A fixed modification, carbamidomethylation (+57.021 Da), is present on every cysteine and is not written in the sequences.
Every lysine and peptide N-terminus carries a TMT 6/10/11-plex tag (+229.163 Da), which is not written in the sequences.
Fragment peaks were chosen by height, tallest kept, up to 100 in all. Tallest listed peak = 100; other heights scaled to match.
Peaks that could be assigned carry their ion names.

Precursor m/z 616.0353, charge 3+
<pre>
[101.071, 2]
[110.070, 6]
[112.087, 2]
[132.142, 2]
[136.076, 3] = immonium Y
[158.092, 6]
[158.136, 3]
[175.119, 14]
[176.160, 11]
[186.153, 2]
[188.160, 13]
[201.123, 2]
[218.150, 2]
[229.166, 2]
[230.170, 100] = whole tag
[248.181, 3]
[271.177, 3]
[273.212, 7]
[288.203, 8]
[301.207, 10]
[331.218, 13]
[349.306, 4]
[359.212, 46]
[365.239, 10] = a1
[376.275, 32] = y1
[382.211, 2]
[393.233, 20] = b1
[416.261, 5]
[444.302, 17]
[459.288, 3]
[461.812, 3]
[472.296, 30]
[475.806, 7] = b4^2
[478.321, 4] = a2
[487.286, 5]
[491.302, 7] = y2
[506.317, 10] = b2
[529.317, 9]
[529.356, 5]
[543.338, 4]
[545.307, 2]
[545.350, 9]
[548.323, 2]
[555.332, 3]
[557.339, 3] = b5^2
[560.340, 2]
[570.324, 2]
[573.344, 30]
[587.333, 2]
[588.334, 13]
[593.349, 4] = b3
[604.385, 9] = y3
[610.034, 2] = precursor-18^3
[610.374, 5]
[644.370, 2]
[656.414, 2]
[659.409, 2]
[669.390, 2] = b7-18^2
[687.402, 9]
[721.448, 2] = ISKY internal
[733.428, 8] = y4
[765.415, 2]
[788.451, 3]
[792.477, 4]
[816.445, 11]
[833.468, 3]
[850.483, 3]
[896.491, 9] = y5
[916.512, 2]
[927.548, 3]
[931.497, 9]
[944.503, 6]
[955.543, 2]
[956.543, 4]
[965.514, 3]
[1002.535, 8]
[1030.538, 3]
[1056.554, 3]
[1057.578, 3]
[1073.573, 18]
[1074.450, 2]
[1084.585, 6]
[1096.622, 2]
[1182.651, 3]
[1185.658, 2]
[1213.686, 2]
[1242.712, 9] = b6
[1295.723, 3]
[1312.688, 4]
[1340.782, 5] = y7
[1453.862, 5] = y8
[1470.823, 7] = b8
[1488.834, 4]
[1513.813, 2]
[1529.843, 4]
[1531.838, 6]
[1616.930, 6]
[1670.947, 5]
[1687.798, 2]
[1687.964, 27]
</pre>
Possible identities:
  YISKYELDK - 0.99
Chemical formula: C78[13C]12H143N14[15N]3O23
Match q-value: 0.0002
Protein match: Complement C3 (C3, P01024)
Location: 1428-1436
Organism: Homo sapiens
Measured neutral mass: 1845.084 Da

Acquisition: Species: Homo sapiens. The sample: material: secretome (cell culture supernatant). The protease used was trypsin. MS used: Q Exactive.